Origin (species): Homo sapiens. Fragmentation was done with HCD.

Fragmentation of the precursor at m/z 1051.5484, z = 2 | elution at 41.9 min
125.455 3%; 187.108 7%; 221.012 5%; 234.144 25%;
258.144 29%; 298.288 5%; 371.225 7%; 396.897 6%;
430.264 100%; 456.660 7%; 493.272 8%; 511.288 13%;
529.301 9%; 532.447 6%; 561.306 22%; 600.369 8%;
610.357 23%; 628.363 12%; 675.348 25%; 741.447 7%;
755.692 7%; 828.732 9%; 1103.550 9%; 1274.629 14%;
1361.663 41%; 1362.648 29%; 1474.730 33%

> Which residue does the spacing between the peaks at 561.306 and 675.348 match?
The gap equals 114.042 and corresponds to asparagine (N), which has a residue mass of 114.043.

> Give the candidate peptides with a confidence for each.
{"SVALTGVLSGNGGTNVNMPVSK": "almost certain, 99%"}

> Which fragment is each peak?
b2 at 187.108; y2 at 234.144; b3 at 258.144; b4 at 371.225; y4 at 430.264; b6-H2O at 511.288; b6 at 529.301; y5 at 561.306; a7 at 600.369; b7-H2O at 610.357; b7 at 628.363; y6 at 675.348; b8 at 741.447; y11 at 1103.550; y13 at 1274.629; y14 at 1361.663; y15 at 1474.730

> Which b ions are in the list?
b2, b3, b4, b6, b7 and b8.

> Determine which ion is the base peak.
The peak at m/z 430.264 is the ion y4, which here means the last 4 residues (PVSK), charge 1+.

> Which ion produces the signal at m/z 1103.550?
That peak, m/z 1103.550, is y11: the last 11 residues (GGTNVNMPVSK), charge 1+.

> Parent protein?
YTH domain-containing family protein 1 (YTHDF1, Q9BYJ9), residues 209 to 230.